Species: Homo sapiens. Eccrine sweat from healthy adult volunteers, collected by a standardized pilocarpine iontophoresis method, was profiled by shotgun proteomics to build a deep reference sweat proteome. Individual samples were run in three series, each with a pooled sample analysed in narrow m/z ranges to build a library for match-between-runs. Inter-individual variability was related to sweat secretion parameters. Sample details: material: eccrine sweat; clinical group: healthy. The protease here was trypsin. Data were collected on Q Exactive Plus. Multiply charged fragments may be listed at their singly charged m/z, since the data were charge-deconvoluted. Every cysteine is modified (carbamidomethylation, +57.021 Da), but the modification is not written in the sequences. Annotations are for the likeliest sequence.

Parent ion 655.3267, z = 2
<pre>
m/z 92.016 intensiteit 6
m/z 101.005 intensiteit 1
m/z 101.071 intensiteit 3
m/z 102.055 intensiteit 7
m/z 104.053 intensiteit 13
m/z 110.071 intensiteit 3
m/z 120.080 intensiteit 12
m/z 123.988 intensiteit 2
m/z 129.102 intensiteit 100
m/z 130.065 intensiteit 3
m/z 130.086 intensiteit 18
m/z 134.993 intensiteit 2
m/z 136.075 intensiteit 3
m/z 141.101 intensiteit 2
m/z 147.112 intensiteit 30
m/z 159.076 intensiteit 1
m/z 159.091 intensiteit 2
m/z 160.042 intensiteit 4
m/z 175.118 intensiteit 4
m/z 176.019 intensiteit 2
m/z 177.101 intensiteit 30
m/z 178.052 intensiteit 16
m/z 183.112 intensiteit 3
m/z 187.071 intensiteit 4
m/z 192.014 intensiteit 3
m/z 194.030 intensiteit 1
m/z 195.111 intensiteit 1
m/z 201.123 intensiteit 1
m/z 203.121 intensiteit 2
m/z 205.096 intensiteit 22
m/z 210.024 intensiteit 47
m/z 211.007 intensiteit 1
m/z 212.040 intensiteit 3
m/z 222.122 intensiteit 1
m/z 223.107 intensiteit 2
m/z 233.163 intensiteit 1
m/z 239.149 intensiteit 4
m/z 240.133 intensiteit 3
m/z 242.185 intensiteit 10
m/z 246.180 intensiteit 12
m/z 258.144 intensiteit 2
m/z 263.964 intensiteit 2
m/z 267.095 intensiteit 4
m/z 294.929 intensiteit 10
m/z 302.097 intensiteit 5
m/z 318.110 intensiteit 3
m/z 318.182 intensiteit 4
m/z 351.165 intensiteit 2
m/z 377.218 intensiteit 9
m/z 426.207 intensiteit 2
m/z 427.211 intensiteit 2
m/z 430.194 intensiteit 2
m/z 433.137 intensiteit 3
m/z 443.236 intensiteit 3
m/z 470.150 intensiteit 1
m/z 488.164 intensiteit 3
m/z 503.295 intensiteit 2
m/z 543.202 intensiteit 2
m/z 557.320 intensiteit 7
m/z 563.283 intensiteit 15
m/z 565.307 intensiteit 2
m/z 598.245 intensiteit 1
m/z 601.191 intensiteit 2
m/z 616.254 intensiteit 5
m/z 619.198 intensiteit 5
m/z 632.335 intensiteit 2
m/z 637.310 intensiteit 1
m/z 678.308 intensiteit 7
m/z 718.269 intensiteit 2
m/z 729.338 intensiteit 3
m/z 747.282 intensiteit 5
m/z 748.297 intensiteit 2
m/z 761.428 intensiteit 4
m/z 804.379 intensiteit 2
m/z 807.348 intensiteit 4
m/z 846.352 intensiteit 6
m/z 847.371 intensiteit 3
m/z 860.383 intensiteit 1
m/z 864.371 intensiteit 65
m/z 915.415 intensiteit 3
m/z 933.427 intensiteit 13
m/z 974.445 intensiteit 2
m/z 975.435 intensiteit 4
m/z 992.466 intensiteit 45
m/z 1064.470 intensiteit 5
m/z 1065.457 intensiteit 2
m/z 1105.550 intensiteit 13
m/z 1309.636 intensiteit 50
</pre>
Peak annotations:
y_1 +K	147.112
y_2 +V	246.180
y_3 +M	377.218
y_5 +GE	563.283
y_6 +D	678.308
y_7 +E	807.348
y_8 +G	864.371
y_9 +K	992.466
y_10 +L	1105.550
b_2 +GF	205.096
b_3 +L	318.182
b_5 +KG	503.295
b_6 +E	632.335
b_8 +DG	804.379
b_9 +E	933.427
b_10 +M	1064.470
y_1-H2O	129.102
y_1-NH3	130.086
y_9-NH3	975.435
b_9-H2O	915.415
a_2	177.101
precursor	1309.636
internal GE-CO	159.076
internal GE	187.071
internal LK	242.185
internal GED	302.097
internal GEM	318.110
internal KGED	430.194
internal DGEM	433.137
E immonium	102.055
M immonium	104.053
F immonium	120.080
Peptide: GFLKGEDGEMVK, probability 99%
Modifications: none; Calculated monoisotopic mass: 1308.6384 Da; Precursor mass error: +0.4 ppm; Intensity explained: 71%; Bonds covered: 10 of 11; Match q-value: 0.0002; Organism: Homo sapiens; Neutral mass: 1308.639 Da; Order taken from the database: G1-F2